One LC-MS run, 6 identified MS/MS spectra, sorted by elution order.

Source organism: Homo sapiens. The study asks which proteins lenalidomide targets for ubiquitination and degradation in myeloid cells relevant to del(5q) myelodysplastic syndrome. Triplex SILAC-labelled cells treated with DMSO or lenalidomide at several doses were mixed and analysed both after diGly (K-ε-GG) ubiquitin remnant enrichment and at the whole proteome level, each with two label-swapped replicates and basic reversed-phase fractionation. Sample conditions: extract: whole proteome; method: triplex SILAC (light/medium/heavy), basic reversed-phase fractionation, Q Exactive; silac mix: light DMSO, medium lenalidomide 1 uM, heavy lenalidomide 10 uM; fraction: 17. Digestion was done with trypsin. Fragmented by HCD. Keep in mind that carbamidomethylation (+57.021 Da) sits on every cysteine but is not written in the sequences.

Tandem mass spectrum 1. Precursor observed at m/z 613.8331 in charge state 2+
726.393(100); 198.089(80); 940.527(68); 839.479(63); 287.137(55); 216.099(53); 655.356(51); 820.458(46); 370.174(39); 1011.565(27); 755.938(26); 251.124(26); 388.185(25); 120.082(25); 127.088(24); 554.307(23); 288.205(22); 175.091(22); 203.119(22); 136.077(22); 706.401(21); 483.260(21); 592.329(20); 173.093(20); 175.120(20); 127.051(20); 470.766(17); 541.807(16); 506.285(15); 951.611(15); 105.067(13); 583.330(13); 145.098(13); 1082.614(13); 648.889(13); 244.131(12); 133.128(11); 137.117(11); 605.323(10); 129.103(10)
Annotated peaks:
* 175.120 = y1 +R
* 288.205 = y2 +L
* 554.307 = y4 +HE
* 655.356 = y5 +T
* 726.393 = y6 +A
* 839.479 = y7 +L
* 940.527 = y8 +T
* 470.766 = y8²⁺
* 1011.565 = y9 +A
* 506.285 = y9²⁺
* 541.807 = y10²⁺ +A
* 216.099 = b2 +[+43.0058]-TA
* 287.137 = b3 +A
* 388.185 = b4 +T
* 198.089 = b2-H2O
* 370.174 = b4-H2O
* 483.260 = b5-H2O
* 605.323 = p-NH3²⁺
* 145.098 = int AT-CO
* 173.093 = int AT
* 244.131 = int AAT
Proposed sequence: [+43.0058]-TAATLATHELR (99%)
Mass error: +8.3 ppm | Bonds covered: 9 of 10

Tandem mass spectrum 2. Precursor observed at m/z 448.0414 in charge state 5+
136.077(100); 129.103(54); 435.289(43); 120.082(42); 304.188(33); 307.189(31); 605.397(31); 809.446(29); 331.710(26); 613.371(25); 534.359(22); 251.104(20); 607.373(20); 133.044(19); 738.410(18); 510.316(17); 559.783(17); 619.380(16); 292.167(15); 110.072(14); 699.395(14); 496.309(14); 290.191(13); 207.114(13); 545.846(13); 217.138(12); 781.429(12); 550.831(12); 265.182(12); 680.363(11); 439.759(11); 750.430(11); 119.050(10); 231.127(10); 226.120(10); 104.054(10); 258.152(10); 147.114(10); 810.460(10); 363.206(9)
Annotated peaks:
* 147.114 = y1 +K
* 613.371 = y5
* 307.189 = y5²⁺
* 750.430 = y6 +H
* 496.309 = y8²⁺ +LK
* 545.846 = y9²⁺ +V
* 619.380 = y10²⁺ +F
* 699.395 = y11²⁺ +C
* 292.167 = b2 +YK
* 363.206 = b3 +A
* 129.103 = y1-H2O
* 110.072 = imm H
* 120.082 = imm F
* 133.044 = imm C(cam)
* 136.077 = imm Y
Proposed sequence: YKAPTDYCFVLKHPQIQK (99%)
Mass error: +8.7 ppm | Bonds covered: 9 of 17

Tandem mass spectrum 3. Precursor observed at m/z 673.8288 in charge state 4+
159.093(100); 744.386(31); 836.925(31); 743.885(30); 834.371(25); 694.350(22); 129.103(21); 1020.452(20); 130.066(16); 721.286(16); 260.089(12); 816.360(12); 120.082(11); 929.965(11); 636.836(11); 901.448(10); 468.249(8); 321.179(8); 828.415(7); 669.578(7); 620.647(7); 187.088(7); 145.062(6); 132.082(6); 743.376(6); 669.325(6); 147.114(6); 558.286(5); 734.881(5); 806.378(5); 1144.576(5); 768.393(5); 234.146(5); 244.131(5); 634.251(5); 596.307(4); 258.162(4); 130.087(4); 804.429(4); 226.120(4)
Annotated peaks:
* 147.114 = y1 +K
* 234.146 = y2 +S
* 321.179 = y3 +S
* 468.249 = y4 +F
* 596.307 = y5 +Q
* 743.376 = y6 +F
* 901.448 = y8 +GT
* 1144.576 = y10 +DK
* 636.836 = y11²⁺ +K
* 694.350 = y12²⁺ +D
* 743.885 = y13²⁺ +V
* 836.925 = y14²⁺ +W
* 558.286 = y14³⁺
* 929.965 = y15²⁺ +W
* 145.062 = b2 +SG
* 260.089 = b3 +D
* 634.251 = b6 +MKD
* 721.286 = b7 +S
* 834.371 = b8 +I
* 1020.452 = b9 +W
* 129.103 = y1-H2O
* 130.087 = y1-NH3
* 734.881 = y13-H2O²⁺
* 828.415 = y14-NH3²⁺
* 816.360 = b8-H2O
* 806.378 = a8
* 669.325 = p-H2O⁴⁺
* 244.131 = int KD
* 120.082 = imm F
* 159.093 = imm W
* 669.578 = p-H2O⁴⁺+i
* 744.386 = y13²⁺+i
Proposed sequence: SGDMKDSIWWVDKDKGTFQFSSK (99%)
Mass error: +8.2 ppm | Bonds covered: 17 of 22

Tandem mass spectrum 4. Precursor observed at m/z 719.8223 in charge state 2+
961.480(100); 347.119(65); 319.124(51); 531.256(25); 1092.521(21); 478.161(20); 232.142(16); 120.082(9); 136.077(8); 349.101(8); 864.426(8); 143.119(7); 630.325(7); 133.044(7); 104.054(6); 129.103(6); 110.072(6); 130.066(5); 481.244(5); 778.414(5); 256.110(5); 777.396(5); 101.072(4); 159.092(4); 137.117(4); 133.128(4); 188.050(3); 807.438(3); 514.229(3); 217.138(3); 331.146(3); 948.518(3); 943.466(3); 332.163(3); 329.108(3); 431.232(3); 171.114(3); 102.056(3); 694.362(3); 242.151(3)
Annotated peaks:
* 232.142 = y2 +GR
* 531.256 = y5 +PSD
* 630.325 = y6 +V
* 777.396 = y7 +F
* 864.426 = y8 +S
* 961.480 = y9 +P
* 481.244 = y9²⁺
* 1092.521 = y10 +M
* 347.119 = b2 +CW
* 478.161 = b3 +M
* 514.229 = y5-NH3
* 943.466 = y9-H2O
* 329.108 = b2-H2O
* 133.044 = a1
* 319.124 = a2
* 332.163 = int PSF
* 431.232 = int PSFV
* 104.054 = imm M
* 120.082 = imm F
* 159.092 = imm W
Proposed sequence: CWMPSFVPSDGR (99%)
Mass error: +9.1 ppm | Bonds covered: 7 of 11

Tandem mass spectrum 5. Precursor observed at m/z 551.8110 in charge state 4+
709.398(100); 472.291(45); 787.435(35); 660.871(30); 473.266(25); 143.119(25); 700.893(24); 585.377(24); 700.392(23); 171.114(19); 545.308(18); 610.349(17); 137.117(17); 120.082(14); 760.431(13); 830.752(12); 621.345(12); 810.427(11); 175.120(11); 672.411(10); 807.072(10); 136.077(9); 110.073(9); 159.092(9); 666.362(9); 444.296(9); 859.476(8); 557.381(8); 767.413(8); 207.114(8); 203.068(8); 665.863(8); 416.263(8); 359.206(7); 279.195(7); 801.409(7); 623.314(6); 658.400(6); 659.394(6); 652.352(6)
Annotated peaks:
* 175.120 = y1 +R
* 416.263 = y3 +QL
* 545.308 = y4 +E
* 658.400 = y5 +I
* 610.349 = y9²⁺
* 660.871 = y10²⁺ +T
* 709.398 = y11²⁺ +P
* 473.266 = y11³⁺
* 810.427 = y13²⁺ +SD
* 359.206 = b3 +TRT
* 472.291 = b4 +L
* 585.377 = b5 +L
* 672.411 = b6 +S
* 787.435 = b7 +D
* 652.352 = y10-NH3²⁺
* 700.392 = y11-H2O²⁺
* 444.296 = a4
* 557.381 = a5
* 203.068 = int SD
* 136.077 = imm Y
* 700.893 = y11-H2O²⁺+i
Proposed sequence: TRTLLSDPTYRELIEQLR (99%)
Mass error: +8.5 ppm | Bonds covered: 11 of 17

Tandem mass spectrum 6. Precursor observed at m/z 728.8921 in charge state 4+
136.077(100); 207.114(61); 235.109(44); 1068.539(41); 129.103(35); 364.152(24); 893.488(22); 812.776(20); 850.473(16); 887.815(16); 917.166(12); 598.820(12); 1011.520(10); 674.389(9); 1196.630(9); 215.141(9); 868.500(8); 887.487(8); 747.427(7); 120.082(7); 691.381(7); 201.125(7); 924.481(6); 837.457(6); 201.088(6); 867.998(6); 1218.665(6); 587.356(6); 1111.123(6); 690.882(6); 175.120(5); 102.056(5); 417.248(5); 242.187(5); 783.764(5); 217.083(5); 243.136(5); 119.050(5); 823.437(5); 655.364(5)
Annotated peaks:
* 175.120 = y1 +R
* 417.248 = y3 +LE
* 587.356 = y5 +GL
* 674.389 = y6 +S
* 837.457 = y7 +Y
* 924.481 = y8 +S
* 1011.520 = y9 +S
* 1068.539 = y10 +G
* 1196.630 = y11 +K
* 598.820 = y11²⁺
* 655.364 = y12²⁺ +L
* 690.882 = y13²⁺ +A
* 747.427 = y14²⁺ +L
* 867.998 = y16²⁺ +QL
* 783.764 = y21³⁺
* 1218.665 = y22²⁺ +S
* 812.776 = y22³⁺
* 850.473 = y23³⁺ +L
* 893.488 = y24³⁺ +E
* 917.166 = y25³⁺ +A
* 235.109 = b2 +YA
* 364.152 = b3 +E
* 207.114 = a2
* 201.088 = int AE
* 201.125 = int LS
* 215.141 = int EL-CO
* 217.083 = int SE
* 242.187 = int LK
* 243.136 = int EL
* 102.056 = imm E
* 136.077 = imm Y
* 691.381 = y13²⁺+i
* 868.500 = y16²⁺+i
Proposed sequence: YAELSEEDLKQLLALKGSSYSGLLER (99%)
Mass error: +7.3 ppm | Bonds covered: 18 of 25